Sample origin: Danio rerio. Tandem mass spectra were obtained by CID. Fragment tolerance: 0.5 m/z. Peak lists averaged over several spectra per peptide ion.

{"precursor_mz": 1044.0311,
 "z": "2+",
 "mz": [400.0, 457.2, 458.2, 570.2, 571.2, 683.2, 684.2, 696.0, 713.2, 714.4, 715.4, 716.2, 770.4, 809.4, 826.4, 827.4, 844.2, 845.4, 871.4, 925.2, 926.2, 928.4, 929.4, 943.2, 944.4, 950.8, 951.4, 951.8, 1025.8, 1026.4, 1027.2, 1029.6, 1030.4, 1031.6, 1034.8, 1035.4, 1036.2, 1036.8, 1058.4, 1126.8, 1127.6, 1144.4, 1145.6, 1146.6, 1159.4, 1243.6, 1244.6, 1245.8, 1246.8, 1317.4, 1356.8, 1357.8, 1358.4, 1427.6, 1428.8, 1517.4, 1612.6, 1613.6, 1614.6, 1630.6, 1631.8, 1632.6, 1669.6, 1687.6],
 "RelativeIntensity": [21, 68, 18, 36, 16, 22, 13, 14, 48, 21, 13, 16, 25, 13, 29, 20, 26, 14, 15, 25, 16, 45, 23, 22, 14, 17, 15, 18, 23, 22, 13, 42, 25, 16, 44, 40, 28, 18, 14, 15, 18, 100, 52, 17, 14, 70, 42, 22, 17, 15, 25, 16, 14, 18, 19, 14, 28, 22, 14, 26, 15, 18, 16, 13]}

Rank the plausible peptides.
SVQGC(+57.02)QAIVDTGTSLIGGPAR
P(correct): 0.99
Runners-up: none

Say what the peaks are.
1144.4: y12, 1243.6: y13, 457.2: y5, 1145.6: y12 isotope, 713.2: b7-H2O, 928.4: y10, 1034.8: prec-H2O²⁺, 1029.6: y11, 1244.6: y13 isotope, 570.2: y6, 826.4: b8-H2O, 1612.6: b16-H2O, 844.2: b8, 1630.6: b16, 770.4: y8, 1030.4: y11 isotope, 925.2: b9-H2O, 1356.8: y14, 929.4: y10 isotope, 1613.6: b16-H2O isotope, 943.2: b9, 683.2: y7, 400.0: y4, 1427.6: y15, 458.2: y5 isotope, 950.8: y19²⁺, 571.2: y6 isotope, 1357.8: y14 isotope, 1669.6: b17-H2O, 871.4: y9, 1317.4: b13, 1159.4: b11, 1058.4: b10, 1687.6: b17

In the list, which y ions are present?
y4, y5, y6, y7, y8, y9, y10, y11, y12, y13, y14, y15 and y19.

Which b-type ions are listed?
b8, b9, b10, b11, b13, b16 and b17.